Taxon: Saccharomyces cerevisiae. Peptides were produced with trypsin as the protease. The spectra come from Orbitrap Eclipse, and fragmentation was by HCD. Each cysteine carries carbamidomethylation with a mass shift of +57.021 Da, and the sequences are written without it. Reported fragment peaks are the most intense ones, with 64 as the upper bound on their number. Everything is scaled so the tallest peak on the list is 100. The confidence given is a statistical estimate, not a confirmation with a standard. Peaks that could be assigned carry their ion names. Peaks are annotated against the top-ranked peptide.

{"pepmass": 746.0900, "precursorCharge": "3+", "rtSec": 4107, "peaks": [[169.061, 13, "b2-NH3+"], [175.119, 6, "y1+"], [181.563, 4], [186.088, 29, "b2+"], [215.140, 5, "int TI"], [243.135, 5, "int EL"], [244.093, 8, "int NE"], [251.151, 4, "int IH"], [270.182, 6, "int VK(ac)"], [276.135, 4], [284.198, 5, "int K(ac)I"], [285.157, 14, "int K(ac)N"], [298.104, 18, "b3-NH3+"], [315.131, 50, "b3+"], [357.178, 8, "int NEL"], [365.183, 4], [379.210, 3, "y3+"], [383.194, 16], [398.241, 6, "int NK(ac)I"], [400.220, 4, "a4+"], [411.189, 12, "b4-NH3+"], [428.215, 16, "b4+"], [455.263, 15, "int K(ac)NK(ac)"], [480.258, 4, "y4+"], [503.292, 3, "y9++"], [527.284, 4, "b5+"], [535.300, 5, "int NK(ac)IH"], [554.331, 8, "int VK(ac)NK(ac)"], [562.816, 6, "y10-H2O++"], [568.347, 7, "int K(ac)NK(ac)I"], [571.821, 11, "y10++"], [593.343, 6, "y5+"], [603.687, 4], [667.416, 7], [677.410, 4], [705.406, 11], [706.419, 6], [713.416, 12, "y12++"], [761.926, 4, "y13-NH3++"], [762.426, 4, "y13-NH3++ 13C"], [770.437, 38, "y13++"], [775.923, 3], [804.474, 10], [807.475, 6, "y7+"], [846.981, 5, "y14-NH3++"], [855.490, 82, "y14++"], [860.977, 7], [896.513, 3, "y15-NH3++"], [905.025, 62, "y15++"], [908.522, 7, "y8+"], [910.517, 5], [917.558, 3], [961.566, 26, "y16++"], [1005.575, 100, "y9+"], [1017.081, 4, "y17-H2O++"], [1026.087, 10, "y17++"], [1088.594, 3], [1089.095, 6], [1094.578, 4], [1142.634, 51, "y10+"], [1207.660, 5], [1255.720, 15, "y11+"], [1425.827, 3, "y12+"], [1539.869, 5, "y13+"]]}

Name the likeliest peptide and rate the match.
ANELVK(ac)NK(ac)IHPTTIITGFR (90%)

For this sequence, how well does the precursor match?
With a calculated m/z of 746.0865, the error comes to +4.7 ppm.

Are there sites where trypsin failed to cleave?
Missed sites: 0.

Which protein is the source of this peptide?
T-complex protein 1 subunit alpha (TCP1, P12612), residues 112 to 130.

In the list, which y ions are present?
y1, y3, y4, y5, y7, y8, y9, y10, y11, y12, y13, y14, y15, y16 and y17.